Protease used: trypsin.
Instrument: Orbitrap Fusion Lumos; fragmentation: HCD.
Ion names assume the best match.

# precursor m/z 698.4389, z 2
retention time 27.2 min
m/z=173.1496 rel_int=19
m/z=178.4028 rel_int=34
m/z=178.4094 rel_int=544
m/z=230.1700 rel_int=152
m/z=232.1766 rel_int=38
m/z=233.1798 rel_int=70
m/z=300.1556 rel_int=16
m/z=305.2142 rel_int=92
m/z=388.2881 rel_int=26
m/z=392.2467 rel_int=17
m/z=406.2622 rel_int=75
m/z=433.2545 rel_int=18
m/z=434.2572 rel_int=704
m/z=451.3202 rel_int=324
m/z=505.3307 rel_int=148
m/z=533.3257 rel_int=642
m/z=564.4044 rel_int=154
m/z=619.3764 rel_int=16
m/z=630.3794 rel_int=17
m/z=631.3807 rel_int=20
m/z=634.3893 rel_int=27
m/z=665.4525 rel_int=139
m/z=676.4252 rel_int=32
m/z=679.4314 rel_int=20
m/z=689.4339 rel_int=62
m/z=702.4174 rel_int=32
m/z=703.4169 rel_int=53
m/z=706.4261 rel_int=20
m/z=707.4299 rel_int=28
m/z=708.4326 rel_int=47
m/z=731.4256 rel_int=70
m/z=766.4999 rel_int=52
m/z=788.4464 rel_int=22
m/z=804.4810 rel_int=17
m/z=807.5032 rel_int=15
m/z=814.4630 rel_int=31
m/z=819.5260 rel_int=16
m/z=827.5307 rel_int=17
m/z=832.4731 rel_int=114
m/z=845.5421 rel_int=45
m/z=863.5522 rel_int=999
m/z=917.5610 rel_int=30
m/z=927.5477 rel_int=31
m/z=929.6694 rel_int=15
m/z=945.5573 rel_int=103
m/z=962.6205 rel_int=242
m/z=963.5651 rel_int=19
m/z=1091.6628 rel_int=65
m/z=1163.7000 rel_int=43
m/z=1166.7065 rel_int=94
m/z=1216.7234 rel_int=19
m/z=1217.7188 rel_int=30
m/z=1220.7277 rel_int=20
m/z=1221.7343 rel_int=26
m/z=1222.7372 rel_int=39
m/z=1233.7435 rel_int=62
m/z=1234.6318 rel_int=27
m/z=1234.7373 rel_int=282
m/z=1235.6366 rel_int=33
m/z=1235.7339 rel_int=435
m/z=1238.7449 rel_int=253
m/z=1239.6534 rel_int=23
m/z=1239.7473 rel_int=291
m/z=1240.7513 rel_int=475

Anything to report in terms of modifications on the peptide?
Yes, this peptide carries a TMTpro tag on the N-terminus and a TMTpro tag on K7.

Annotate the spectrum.
451.3202  y1
564.4044  y2
665.4525  y3
766.4999  y4
863.5522  y5
962.6205  y6
434.2572  b1
533.3257  b2
630.3794  b3
731.4256  b4
832.4731  b5
945.5573  b6
845.5421  y5-H2O
814.4630  b5-H2O
927.5477  b6-H2O
406.2622  a1
505.3307  a2
804.4810  a5
917.5610  a6
689.4339  p-H2O^2
300.1556  int. PTT
305.2142  intact tag

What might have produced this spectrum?
(+304.21)-EVPTTLK(+304.21) (prob. 99%)

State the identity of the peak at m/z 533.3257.
The peak at m/z 533.3257 is assigned to b2, which represents the first 2 residues (EV), charge 1+.

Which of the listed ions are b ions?
b1, b2, b3, b4, b5 and b6.

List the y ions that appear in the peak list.
y1, y2, y3, y4, y5 and y6.

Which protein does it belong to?
Utrophin (UTRN, P46939), residues 2177 to 2183.